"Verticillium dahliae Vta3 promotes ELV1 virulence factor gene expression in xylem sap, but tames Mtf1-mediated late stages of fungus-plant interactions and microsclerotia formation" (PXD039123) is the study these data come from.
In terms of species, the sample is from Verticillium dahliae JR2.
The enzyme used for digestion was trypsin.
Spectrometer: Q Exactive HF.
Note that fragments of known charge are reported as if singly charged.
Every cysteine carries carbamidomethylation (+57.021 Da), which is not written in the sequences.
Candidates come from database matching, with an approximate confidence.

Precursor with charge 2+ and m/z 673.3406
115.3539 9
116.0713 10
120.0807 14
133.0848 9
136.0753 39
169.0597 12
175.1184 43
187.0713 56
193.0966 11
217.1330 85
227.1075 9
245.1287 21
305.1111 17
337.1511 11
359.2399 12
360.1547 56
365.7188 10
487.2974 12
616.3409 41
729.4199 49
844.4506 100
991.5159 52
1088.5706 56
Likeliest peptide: EGAPFDIEQAIR
Match confidence: 99%
Chemical formula: C59H92N16O20
Monoisotopic mass: 1344.6674 Da
Intensity explained: 84%
Bonds covered: 9 of 11
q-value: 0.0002
Precursor neutral mass: 1344.667 Da
What each peak is:
115.3539 9 ?
116.0713 10 ?
120.0807 14 imm F
133.0848 9 ?
136.0753 39 ?
169.0597 12 b2-H2O
175.1184 43 y1
187.0713 56 b2
193.0966 11 ?
217.1330 85 internal-PF-CO
227.1075 9 ?
245.1287 21 internal-PF
305.1111 17 ?
337.1511 11 b4-H2O
359.2399 12 y3
360.1547 56 internal-PFD
365.7188 10 ?
487.2974 12 y4
616.3409 41 y5
729.4199 49 y6
844.4506 100 y7
991.5159 52 y8
1088.5706 56 y9